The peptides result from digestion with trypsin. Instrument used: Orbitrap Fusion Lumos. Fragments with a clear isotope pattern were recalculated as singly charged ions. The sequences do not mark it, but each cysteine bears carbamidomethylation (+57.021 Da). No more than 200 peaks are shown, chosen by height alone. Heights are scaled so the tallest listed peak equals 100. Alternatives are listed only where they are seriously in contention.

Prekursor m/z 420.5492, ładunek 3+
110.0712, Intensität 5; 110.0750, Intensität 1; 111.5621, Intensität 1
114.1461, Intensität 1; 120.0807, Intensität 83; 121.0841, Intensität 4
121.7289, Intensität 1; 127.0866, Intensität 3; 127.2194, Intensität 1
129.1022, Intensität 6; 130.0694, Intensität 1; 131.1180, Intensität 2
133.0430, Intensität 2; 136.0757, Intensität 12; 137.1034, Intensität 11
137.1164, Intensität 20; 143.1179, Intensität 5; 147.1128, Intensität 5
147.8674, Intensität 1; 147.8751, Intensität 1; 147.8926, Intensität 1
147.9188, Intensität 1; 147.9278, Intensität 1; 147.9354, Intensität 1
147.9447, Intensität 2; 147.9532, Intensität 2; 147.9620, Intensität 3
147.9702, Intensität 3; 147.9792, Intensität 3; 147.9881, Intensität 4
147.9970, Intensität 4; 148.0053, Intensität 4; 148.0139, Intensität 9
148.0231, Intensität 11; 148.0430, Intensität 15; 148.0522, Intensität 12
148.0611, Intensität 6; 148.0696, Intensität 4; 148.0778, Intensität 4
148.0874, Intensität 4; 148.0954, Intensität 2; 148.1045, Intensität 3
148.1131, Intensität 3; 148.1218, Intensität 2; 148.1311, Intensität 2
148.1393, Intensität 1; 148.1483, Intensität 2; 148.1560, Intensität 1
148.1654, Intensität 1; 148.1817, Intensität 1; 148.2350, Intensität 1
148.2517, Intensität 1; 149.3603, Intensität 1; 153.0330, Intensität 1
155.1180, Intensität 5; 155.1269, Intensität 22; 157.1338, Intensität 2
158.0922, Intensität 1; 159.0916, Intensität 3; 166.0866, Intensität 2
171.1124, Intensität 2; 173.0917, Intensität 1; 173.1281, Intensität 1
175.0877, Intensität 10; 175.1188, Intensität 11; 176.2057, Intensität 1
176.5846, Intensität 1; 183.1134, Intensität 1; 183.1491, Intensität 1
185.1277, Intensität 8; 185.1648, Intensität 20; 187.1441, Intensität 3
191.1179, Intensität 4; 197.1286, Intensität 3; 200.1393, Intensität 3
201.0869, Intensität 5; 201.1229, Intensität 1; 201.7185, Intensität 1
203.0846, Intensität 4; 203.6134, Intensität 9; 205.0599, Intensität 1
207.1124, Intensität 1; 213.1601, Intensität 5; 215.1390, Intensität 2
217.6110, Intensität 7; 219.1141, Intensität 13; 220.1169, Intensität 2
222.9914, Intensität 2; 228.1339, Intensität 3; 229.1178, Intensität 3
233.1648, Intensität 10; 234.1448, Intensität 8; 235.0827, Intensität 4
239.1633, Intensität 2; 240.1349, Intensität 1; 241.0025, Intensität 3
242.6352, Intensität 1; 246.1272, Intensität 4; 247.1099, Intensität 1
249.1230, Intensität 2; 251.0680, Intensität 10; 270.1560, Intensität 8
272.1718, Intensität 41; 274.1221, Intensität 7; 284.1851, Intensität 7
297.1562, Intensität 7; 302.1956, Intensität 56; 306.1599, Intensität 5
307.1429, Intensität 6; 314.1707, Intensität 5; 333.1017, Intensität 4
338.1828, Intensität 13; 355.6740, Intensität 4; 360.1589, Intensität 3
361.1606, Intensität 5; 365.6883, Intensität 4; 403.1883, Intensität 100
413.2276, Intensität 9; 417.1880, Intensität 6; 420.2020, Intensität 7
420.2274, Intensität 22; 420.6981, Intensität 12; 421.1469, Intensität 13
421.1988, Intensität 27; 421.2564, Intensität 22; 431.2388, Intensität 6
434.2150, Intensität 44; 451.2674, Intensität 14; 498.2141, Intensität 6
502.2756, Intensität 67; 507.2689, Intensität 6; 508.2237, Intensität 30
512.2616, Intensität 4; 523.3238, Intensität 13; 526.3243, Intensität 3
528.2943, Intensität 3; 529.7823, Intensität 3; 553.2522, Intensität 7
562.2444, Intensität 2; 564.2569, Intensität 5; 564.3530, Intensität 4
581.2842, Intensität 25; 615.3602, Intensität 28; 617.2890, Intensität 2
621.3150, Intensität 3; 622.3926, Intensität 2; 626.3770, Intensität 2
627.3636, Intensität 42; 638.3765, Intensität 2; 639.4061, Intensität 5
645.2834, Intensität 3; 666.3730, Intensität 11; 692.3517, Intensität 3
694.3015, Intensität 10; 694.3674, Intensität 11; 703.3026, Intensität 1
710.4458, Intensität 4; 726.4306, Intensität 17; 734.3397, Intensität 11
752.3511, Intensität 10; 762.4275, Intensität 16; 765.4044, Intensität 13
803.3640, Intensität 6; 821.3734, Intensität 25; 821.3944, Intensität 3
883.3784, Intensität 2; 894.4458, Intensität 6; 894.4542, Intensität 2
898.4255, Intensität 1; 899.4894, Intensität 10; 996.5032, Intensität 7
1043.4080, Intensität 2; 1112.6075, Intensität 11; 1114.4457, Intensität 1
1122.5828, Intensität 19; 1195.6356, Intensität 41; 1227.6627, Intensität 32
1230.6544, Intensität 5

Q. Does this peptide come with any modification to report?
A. Yes, record oxidation on M1 and a heavy SILAC label on K10.

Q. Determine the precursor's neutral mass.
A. From (m/z − 1.00728) × 3 we get 1258.626 Da.

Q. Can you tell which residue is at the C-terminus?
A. Lysine (K)

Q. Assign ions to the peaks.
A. [(155.1269, "y1"), (302.1956, "y2"), (431.2388, "y3"), (502.2756, "y4"), (615.3602, "y5"), (762.4275, "y6"), (899.4894, "y7"), (507.2689, "y8^2"), (1112.6075, "y9"), (247.1099, "b2"), (498.2141, "b4"), (645.2834, "b5"), (137.1164, "y1-18"), (284.1851, "y2-18"), (413.2276, "y3-18"), (242.6352, "y4-18^2"), (996.5032, "y8-17"), (183.1134, "b2-64"), (297.1562, "b3-64"), (434.2150, "b4-64"), (581.2842, "b5-64"), (694.3674, "b6-64"), (765.4044, "b7-64"), (894.4458, "b8-64"), (219.1141, "a2"), (617.2890, "a5"), (314.1707, "internal-IAE"), (512.2616, "internal-NHFI"), (110.0712, "imm(H)"), (120.0807, "imm(F)"), (121.0841, "imm(F) M+1"), (220.1169, "a2 M+1")]

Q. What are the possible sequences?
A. M(+15.99)VNHFIAEFK(+8.01) 99%

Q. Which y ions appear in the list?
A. y1, y2, y3, y4, y5, y6, y7, y8 and y9.

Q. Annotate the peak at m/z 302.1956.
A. The ion observed at m/z 302.1956 is y2. It represents the last 2 residues (FK), charge 1+.